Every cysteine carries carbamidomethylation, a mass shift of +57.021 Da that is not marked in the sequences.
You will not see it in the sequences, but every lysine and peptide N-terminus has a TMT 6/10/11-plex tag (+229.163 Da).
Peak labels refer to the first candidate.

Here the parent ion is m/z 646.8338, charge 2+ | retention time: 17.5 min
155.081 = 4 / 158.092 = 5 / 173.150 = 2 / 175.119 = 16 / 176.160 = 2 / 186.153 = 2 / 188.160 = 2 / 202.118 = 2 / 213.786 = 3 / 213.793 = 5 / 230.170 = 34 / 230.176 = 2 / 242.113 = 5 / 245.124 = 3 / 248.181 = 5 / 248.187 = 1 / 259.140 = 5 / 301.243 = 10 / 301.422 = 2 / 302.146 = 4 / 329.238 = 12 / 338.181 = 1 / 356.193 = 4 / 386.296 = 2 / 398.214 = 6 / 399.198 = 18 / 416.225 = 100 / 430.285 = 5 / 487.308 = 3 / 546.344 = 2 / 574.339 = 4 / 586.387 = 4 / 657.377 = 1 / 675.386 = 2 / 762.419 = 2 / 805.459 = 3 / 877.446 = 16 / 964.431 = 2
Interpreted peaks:
  416.225 y4
  230.170 cleaved tag
  399.198 y4-17
  877.446 b7
  175.119 y1
  329.238 b1
  301.243 a1
  398.214 y4-18
  242.113 int PGS
  158.092 y1-17
  430.285 b2
  155.081 int PG
  302.146 y3-17
  574.339 b4
  487.308 b3
  245.124 y2-17
  546.344 a4
  675.386 b5
  762.419 b6
  964.431 y10
  657.377 b5-18
Call: VTGSTSDPGSR, 99%
PTMs: only the fixed ones
Elemental formula: C49[13C]4H90N15[15N]O21
Mass error: -3.1 ppm
Cleavages seen: 8 of 10
Source protein: Ubiquitin carboxyl-terminal hydrolase CYLD (Cyld, Q80TQ2)
Order taken from the database: P8-S10

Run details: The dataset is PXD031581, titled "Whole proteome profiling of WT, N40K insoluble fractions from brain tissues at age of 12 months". Derived from Mus musculus. The sample: run type: fraction series; material: hippocampus; time: 12 months of age; extract: RIPA-insoluble fraction (8 M urea, 2% SDS); tmt mix: wild type and N40K transgenic; fraction: 29. Cleaved with trypsin. The peptide ions were fragmented by HCD; the mass spectrometer was Q Exactive HF.